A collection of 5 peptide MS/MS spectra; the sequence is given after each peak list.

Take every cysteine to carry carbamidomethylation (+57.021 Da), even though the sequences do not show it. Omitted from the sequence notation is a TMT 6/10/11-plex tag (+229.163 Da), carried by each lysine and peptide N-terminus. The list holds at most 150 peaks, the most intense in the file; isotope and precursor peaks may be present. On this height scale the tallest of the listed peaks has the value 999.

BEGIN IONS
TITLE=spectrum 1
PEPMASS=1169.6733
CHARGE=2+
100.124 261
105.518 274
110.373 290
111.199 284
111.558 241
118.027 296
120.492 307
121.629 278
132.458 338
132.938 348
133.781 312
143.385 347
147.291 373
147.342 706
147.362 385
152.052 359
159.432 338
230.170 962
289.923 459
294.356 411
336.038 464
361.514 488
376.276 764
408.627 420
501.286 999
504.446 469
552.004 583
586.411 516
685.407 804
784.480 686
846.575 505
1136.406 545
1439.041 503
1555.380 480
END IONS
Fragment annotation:
376.276,y1
586.411,y3
501.286,b3
685.407,b5
784.480,b6
230.170,tag ion
What it could be:
- AAELAVQNEVGLVDNPLK - fairly confident
Elemental formula: C98[13C]8H178N24[15N]2O32
Intensity explained: 30%
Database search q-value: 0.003
Measured neutral mass: 2337.332 Da

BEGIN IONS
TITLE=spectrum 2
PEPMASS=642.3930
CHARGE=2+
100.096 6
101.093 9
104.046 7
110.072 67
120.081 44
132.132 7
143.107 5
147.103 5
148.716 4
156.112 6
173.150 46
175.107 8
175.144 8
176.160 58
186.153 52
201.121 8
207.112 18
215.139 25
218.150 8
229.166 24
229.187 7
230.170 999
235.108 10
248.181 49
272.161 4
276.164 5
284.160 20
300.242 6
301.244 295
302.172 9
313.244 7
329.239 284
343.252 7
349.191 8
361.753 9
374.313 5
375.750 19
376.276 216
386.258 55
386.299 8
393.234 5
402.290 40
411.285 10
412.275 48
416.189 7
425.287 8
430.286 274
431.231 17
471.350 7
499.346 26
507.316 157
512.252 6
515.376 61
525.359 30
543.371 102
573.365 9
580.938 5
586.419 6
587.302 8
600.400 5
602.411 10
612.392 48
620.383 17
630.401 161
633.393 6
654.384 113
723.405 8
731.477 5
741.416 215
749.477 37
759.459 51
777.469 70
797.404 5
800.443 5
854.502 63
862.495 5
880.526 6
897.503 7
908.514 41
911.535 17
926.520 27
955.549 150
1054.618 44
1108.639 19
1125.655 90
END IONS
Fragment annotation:
376.276,y1
507.316,y2
654.384,y3
741.416,y4
854.502,y5
955.549,y6
329.239,b1
430.286,b2
543.371,b3
630.401,b4
777.469,b5
908.514,b6
723.405,y4-H2O
412.275,b2-H2O
525.359,b3-H2O
612.392,b4-H2O
759.459,b5-H2O
301.244,a1
402.290,a2
515.376,a3
602.411,a4
749.477,a5
633.393,parent-H2O++
201.121,IS internal
207.112,SF-CO internal
215.139,TI internal
235.108,SF internal
284.160,TIS-H2O internal
302.172,TIS internal
120.081,Imm-F
230.170,tag ion
What it could be:
- VTISFMK - confident
Elemental formula: C54[13C]8H104N10[15N]2O14S
Intensity explained: 80%
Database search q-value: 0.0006
Measured neutral mass: 1282.771 Da

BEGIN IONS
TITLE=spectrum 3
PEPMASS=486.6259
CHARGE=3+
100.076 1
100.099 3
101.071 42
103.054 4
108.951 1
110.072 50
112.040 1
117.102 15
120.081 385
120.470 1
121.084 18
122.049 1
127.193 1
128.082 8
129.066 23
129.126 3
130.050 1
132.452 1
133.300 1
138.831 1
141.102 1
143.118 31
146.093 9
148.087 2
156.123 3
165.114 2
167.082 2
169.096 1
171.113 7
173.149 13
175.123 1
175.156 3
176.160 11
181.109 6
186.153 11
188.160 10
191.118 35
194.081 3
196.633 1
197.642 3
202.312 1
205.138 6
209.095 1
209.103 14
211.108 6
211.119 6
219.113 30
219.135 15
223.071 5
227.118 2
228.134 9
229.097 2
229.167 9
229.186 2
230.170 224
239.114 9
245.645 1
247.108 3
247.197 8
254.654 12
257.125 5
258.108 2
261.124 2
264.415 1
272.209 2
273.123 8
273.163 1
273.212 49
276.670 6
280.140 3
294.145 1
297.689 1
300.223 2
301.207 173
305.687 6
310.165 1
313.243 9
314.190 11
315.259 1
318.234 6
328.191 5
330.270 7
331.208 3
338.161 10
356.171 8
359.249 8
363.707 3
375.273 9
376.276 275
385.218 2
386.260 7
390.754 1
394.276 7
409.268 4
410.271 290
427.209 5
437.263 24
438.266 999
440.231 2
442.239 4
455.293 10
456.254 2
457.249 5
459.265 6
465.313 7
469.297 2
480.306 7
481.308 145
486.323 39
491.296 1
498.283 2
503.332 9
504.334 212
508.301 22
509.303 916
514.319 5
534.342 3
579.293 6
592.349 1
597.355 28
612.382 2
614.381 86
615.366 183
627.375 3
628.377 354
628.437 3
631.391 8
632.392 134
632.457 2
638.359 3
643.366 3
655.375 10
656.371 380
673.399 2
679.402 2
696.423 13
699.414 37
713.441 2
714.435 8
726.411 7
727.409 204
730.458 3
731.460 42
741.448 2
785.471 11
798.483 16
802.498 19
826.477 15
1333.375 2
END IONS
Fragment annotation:
376.276,y1
504.334,y2
632.392,y3
731.460,y4
802.498,y5
301.207,b1
438.266,b2
509.303,b3
656.371,b4
727.409,b5
826.477,b6
359.249,y1-NH3
486.323,y2-H2O
614.381,y3-H2O
615.366,y3-NH3
714.435,y4-NH3
785.471,y5-NH3
491.296,b3-H2O
638.359,b4-H2O
273.212,a1
410.271,a2
481.308,a3
628.377,a4
699.414,a5
798.483,a6
143.118,AV-CO internal
171.113,AV internal
181.109,HA-CO internal
191.118,AF-CO internal
209.103,HA internal
219.113,AF internal
228.134,VQ internal
257.125,QQ internal
356.171,HAF internal
427.209,HAFA internal
101.071,Imm-Q
110.072,Imm-H
120.081,Imm-F
230.170,tag ion
129.126,reporter ion
121.084,Imm-F isotope
What it could be:
- AHAFAVQQK - confident
Elemental formula: C61[13C]8H110N16[15N]2O16
Intensity explained: 91%
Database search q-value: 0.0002
Measured neutral mass: 1456.856 Da

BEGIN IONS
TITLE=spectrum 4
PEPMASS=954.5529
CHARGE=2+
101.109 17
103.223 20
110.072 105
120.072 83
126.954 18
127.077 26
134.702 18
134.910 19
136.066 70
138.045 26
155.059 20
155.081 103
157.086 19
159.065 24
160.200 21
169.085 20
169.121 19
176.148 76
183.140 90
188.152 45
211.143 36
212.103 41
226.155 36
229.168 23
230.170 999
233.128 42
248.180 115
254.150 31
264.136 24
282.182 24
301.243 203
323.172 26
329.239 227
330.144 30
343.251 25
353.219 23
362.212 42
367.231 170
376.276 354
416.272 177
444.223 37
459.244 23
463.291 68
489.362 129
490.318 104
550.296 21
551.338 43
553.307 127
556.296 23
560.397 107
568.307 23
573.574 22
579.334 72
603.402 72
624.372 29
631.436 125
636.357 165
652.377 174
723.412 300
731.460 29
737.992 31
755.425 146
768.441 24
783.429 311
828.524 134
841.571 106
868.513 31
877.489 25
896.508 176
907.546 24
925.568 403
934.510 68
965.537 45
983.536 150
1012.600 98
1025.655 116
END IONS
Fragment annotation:
376.276,y1
490.318,y2
603.402,y3
731.460,y4
828.524,y5
925.568,y6
463.291,y6++
1012.600,y7
329.239,b1
416.272,b2
579.334,b3
636.357,b4
783.429,b5
896.508,b6
983.536,b7
965.537,b7-H2O
301.243,a1
551.338,a3
755.425,a5
868.513,a6
323.172,PPQ internal
550.296,PPQLN internal
230.170,tag ion
What it could be:
- VSYGFLSPPQLNK - confident
Elemental formula: C84[13C]8H144N18[15N]2O23
Intensity explained: 57%
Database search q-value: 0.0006
Measured neutral mass: 1907.091 Da

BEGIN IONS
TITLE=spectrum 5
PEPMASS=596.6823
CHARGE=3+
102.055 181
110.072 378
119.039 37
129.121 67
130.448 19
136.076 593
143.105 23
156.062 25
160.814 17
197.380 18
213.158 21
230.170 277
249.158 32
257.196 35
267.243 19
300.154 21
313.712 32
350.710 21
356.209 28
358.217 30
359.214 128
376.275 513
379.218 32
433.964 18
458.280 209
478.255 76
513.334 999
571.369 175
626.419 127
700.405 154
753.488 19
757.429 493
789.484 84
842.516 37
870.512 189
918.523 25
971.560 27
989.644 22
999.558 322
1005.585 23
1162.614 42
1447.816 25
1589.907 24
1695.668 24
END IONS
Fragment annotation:
376.275,y1
513.334,y2
626.419,y3
313.712,y3++
789.484,y4
918.523,y5
359.214,b1
458.280,b2
571.369,b3
700.405,b4
757.429,b5
870.512,b6
999.558,b7
1162.614,b8
842.516,a6
971.560,a7
213.158,VL internal
300.154,LEG internal
102.055,Imm-E
110.072,Imm-H
136.076,Imm-Y
230.170,tag ion
What it could be:
- EVLEGLEYLHK - confident
Elemental formula: C77[13C]8H136N16[15N]2O23
Intensity explained: 89%
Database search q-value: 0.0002
Measured neutral mass: 1787.025 Da

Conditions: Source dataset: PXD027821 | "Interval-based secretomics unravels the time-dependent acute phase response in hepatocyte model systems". Organism: Homo sapiens. Proteolytic enzyme: trypsin. Measurements were performed with Q Exactive as the instrument.